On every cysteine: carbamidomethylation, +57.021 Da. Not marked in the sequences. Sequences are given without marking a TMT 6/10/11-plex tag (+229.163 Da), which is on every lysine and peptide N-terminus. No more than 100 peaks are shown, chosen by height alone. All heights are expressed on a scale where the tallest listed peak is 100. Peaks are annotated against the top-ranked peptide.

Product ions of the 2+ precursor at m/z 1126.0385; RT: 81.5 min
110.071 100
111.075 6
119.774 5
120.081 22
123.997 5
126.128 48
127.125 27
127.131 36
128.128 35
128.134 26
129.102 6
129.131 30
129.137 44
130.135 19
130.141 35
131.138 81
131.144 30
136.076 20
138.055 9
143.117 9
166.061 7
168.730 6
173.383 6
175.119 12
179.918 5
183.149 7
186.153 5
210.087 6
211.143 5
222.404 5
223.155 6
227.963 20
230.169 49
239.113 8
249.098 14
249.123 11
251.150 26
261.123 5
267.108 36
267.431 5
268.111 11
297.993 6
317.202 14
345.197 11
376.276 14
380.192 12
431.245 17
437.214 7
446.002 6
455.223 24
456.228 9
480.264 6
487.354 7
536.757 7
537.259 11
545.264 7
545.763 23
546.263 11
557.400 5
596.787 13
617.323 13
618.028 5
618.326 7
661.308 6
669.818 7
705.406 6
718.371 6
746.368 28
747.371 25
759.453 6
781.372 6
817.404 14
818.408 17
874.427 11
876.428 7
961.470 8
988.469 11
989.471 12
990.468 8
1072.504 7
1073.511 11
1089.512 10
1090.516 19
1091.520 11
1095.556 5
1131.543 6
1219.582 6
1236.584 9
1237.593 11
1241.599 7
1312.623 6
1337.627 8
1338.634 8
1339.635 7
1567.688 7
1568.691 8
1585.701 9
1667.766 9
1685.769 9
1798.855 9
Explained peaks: y4 = 455.223, b1 +S = 317.202, b2 +N = 431.245, b3 +W = 617.323, b4 +E = 746.368, b5 +A = 817.404, b6 +G = 874.427, b7 +N = 988.469, b8 +T = 1089.512, b9 +F = 1236.584, b10 +T = 1337.627, y4-H2O = 437.214, a4 = 718.371, LHE internal = 380.192, imm H = 110.071, imm F = 120.081, tag ion = 230.169, reporter = 126.128, reporter = 127.125, reporter = 127.131, reporter = 128.128, reporter = 128.134, reporter = 129.131, reporter = 129.137, reporter = 130.135, reporter = 130.141, reporter = 131.138, reporter = 131.144, imm H+i = 111.075, y4+i = 456.228, b3+i = 618.326, b4+i = 747.371, b7+i = 989.471, b7+2i = 990.468, b9+i = 1237.593, b10+i = 1338.634, b10+2i = 1339.635
What it could be:
1) SNWEAGNTFTCSVLHEGL (prob. 0.99)
Modifications: only the fixed ones | Molecular formula: C95[13C]4H148N25[15N]O32S | Monoisotopic mass: 2250.0578 Da | Error: +2.1 ppm | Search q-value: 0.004 | Observed mass: 2250.062 Da | Specificity: one end was not made by the enzyme | Residues whose order the peaks leave open: C11-L14, H15-L18

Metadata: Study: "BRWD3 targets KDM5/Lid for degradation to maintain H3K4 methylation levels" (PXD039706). The sample under study is from Drosophila melanogaster. Experimental condition: material: embryos; time: 18-24 h after egg laying; extract: anti-HA immunoprecipitation; mixed conditions: BRWD3-HA IP and Oregon-R control IP, 3 replicates each. Enzymatic digestion was performed using trypsin. Mass spectrometer: Orbitrap Fusion. Fragmentation method: HCD.